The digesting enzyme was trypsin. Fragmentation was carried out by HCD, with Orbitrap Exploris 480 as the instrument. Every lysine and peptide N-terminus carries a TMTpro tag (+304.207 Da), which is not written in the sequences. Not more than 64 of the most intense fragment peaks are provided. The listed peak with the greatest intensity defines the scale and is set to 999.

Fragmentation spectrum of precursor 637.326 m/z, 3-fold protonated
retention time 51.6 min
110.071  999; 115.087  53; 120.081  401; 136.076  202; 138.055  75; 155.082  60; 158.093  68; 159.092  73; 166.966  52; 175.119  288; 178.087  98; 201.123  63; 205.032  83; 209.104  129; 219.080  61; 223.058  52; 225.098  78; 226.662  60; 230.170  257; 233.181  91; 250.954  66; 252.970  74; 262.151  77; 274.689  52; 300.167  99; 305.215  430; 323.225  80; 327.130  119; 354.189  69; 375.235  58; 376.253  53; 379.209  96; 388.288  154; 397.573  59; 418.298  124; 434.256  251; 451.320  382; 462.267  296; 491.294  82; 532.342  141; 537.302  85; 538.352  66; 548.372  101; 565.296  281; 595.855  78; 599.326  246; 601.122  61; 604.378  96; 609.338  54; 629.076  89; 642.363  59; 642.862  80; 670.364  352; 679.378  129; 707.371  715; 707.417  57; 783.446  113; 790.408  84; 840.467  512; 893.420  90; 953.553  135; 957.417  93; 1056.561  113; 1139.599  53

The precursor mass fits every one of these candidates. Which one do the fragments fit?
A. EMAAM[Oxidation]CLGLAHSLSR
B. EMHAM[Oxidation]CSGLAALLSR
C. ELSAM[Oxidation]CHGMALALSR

Which one? A, EMAAM[Oxidation]CLGLAHSLSR. The b and y ion matches total 15 for A, 5 for B and 4 for C.

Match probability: 99%
Annotated peaks: immonium H at 110.07, b4 at 707.37, y8 at 840.47, intact tag at 305.22, y6 at 670.36, y4 at 462.27, y1 at 175.12, b2 at 565.30, b1 at 434.26, y5 at 599.33, y9 at 953.55, internal AH at 209.10, a4 at 679.38, y10 at 1056.56, y7 at 783.45, y5^2 at 300.17, internal GLAH at 379.21, b6 at 957.42, b6-CH4SO at 893.42, a2 at 537.30, b5-CH4SO at 790.41, internal HS at 225.10, y2 at 262.15, y1-NH3 at 158.09, internal SL at 201.12, internal AM[Oxidation] at 219.08, y3 at 375.24, y11-CH4SO at 1139.60